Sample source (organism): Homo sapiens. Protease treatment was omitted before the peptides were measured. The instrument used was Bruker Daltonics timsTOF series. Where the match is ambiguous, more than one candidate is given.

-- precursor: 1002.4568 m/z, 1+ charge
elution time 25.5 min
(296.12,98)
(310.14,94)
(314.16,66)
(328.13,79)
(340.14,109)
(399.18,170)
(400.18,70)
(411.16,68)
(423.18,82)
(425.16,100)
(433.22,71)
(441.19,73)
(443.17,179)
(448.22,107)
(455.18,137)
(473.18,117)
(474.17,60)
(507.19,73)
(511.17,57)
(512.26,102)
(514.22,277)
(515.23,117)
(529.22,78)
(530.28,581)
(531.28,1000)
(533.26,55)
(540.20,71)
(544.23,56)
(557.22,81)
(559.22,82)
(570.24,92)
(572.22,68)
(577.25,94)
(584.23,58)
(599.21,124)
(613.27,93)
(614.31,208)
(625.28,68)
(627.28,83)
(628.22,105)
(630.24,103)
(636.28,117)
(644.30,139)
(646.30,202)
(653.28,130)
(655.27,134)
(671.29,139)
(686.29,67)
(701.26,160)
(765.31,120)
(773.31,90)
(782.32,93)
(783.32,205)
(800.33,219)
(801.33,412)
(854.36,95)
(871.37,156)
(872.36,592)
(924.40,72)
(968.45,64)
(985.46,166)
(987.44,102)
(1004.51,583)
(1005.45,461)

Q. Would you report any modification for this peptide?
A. Negative.

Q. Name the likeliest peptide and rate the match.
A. EEVDPTEAL
ID confidence: 0.99

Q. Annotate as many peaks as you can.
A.
mz,ion
399.18,int(PTEA)
400.18,int(PTEA) isotope
433.22,y4+
441.19,int(EVDP)
443.17,int(DPTE)
455.18,b4-H2O+
473.18,b4+
512.26,y5-H2O+
530.28,y5+
570.24,b5+
653.28,b6-H2O+
671.29,b6+
782.32,b7-H2O+
800.33,b7+
871.37,b8+

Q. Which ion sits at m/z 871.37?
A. Assignment for m/z 871.37: b8+, i.e. the first 8 residues (EEVDPTEA), charge 1+.

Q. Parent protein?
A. Protein mono-ADP-ribosyltransferase PARP10 (PARP10, Q53GL7), residues 559 to 567.

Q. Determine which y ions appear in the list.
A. y4 and y5.

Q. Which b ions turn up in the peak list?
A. b4, b5, b6, b7 and b8.